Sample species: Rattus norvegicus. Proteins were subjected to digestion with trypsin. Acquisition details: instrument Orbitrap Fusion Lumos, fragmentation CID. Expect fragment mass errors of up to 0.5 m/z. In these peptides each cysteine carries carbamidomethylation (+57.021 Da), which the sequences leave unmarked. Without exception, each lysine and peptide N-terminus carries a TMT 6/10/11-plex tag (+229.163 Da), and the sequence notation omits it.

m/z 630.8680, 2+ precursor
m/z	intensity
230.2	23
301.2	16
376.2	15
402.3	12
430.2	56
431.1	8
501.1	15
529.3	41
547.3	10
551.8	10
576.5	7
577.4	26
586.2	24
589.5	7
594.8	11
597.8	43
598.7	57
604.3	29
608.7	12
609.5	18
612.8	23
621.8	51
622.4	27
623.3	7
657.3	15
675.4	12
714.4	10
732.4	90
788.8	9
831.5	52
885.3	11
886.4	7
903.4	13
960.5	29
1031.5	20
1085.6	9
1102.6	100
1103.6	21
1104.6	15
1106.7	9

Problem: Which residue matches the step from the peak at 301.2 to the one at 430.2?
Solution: The separation is 129.0, consistent with glutamate (E) at residue mass 129.0.

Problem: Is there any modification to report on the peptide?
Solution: No.

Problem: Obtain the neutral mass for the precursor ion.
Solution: 1259.721 Da = 2 × (m/z − 1.00728).

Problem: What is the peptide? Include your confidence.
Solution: AEVGAGGNK
Confidence: very high, 99%

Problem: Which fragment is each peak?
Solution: 732.4 -> y6; 430.2 -> b2; 831.5 -> y7; 621.8 -> parent-H2O++; 529.3 -> b3; 604.3 -> y4; 960.5 -> y8; 586.2 -> b4; 301.2 -> b1; 376.2 -> y1; 657.3 -> b5; 501.1 -> a3; 402.3 -> a2; 675.4 -> y5; 885.3 -> b8; 547.3 -> y3; 714.4 -> b6; 431.1 -> b2 M+1; 886.4 -> b8 M+1